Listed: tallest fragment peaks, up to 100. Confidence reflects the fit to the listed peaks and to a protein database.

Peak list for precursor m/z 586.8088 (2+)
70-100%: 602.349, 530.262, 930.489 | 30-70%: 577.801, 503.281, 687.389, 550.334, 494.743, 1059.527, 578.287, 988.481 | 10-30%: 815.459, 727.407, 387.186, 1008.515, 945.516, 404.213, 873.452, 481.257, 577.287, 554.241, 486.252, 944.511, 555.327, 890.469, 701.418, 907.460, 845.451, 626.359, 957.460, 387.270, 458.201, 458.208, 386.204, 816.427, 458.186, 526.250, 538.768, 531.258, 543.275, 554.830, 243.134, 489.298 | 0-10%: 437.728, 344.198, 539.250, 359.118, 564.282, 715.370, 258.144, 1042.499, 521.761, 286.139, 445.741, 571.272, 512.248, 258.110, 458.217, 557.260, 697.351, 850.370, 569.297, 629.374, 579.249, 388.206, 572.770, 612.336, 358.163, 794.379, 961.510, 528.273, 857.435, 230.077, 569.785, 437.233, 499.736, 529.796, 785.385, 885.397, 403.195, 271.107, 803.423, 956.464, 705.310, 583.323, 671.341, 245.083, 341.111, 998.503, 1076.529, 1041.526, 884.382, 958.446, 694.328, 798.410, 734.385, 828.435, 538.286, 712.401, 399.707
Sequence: LEDNVVVQEK
Chance of being right: 0.99
Next best: nothing close
Mods: none | Mass error: -4.6 ppm | Share of listed intensity explained: 37% | Bond coverage: 7 of 9 | Observed mass: 1171.603 Da
Explained peaks: 404.213 [y3] | 503.281 [y4] | 602.349 [y5] | 701.418 [y6] | 815.459 [y7] | 930.489 [y8] | 1059.527 [y9] | 243.134 [b2] | 358.163 [b3] | 571.272 [b5] | 258.144 [y2-H2O] | 386.204 [y3-H2O] | 387.186 [y3-NH3] | 486.252 [y4-NH3] | 1041.526 [y9-H2O] | 1042.499 [y9-NH3] | 521.761 [y9-NH3++] | 554.241 [b5-NH3] | 543.275 [a5] | 577.801 [parent-H2O++] | 230.077 [internal-DN] | 258.110 [internal-QE] | 341.111 [internal-EDN-H2O] | 359.118 [internal-EDN] | 458.186 [internal-EDNV]

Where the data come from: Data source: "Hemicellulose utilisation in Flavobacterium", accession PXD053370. Organism: Flavobacterium sp. F52. Proteolytic enzyme: trypsin. The instrument used was Orbitrap Fusion.